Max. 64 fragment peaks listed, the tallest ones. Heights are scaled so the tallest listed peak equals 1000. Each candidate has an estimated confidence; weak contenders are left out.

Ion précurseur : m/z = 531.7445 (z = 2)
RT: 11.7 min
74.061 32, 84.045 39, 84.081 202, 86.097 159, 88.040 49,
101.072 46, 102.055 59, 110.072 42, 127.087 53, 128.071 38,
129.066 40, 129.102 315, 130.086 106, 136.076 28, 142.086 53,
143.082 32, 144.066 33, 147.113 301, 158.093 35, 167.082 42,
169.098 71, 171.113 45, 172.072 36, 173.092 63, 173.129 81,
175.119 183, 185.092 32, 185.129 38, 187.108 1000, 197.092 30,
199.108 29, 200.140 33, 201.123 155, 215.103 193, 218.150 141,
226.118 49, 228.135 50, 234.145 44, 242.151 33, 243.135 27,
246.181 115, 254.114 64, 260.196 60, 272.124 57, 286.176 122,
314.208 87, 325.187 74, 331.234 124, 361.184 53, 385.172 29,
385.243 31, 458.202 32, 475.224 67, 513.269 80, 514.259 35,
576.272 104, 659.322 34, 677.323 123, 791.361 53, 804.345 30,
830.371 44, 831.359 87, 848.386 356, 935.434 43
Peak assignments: [(175.119, "y1"), (361.184, "y3"), (475.224, "y4"), (576.272, "y5"), (677.323, "y6"), (791.361, "y7"), (848.386, "y8"), (215.103, "b2"), (272.124, "b3"), (158.093, "y1-NH3"), (458.202, "y4-NH3"), (830.371, "y8-H2O"), (831.359, "y8-NH3"), (197.092, "b2-H2O"), (254.114, "b3-H2O"), (88.040, "a1"), (187.108, "a2"), (172.072, "GN internal"), (74.061, "immonium T"), (84.045, "immonium E-H2O"), (102.055, "immonium E")]
Suggested sequence: DVGNTTNGER (confidence 0.99)
Monoisotopic mass: 1061.4738 Da; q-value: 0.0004; Protein's organism: Caenorhabditis elegans; Order not fixed by the main ion series: D1-V2, G8-E9

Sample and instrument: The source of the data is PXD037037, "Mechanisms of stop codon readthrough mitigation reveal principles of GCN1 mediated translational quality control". Organisms in this study: Caenorhabditis elegans and Homo sapiens. Protease: trypsin. Fragment spectra were generated by HCD and measured on Q Exactive HF.